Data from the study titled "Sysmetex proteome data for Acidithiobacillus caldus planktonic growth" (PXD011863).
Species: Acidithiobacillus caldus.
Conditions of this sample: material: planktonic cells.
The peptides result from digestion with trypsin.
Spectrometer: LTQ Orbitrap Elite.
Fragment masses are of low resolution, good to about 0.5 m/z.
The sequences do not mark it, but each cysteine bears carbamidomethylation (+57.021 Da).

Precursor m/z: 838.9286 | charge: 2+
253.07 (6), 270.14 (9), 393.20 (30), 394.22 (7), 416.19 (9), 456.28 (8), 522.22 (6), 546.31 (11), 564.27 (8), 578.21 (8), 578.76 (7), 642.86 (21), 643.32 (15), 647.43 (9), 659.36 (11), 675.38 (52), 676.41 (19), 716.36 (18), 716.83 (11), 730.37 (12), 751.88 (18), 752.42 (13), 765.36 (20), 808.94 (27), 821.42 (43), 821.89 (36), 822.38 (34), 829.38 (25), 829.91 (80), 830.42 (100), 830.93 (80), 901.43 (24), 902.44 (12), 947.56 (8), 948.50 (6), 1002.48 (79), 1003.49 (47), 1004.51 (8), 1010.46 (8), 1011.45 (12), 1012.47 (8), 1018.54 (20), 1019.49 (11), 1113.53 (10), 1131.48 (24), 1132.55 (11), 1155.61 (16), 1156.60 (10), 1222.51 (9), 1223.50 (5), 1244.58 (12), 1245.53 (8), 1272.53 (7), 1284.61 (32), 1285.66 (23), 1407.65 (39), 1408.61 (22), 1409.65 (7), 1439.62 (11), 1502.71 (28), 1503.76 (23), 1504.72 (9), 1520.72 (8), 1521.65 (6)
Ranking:
* LRYLETGNAHEFAR - 99%
PTMs: none; Molecular formula: C74H113N23O22; Error: -0.2 ppm; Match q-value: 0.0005; Protein match: Carboxysome shell protein (BAE27_10680, A0A1E7YL28); Location: 145-158; Measured neutral mass: 1675.843 Da
Peaks accounted for: 393.20 is y3 +FAR, 522.22 is y4 +E, 659.36 is y5 +H, 730.37 is y6 +A, 901.43 is y8 +GN, 1002.48 is y9 +T, 1131.48 is y10 +E, 1244.58 is y11 +L, 1407.65 is y12 +Y, 270.14 is b2 +LR, 546.31 is b4 +YL, 675.38 is b5 +E, 947.56 is b8 +TGN, 1018.54 is b9 +A, 1155.61 is b10 +H, 578.76 is b10++, 1284.61 is b11 +E, 642.86 is b11++, 716.36 is b12++ +F, 1502.71 is b13 +A, 751.88 is b13++, 1113.53 is y10-H2O, 253.07 is b2-NH3, 416.19 is b3-NH3, 647.43 is a5, 829.91 is precursor-H2O++, 394.22 is y3 M+1, 676.41 is b5 M+1, 902.44 is y8 M+1, 948.50 is b8 M+1, 1003.49 is y9 M+1, 1019.49 is b9 M+1, 1132.55 is y10 M+1, 1156.60 is b10 M+1, 1245.53 is y11 M+1, 1285.66 is b11 M+1, 1408.61 is y12 M+1, 1503.76 is b13 M+1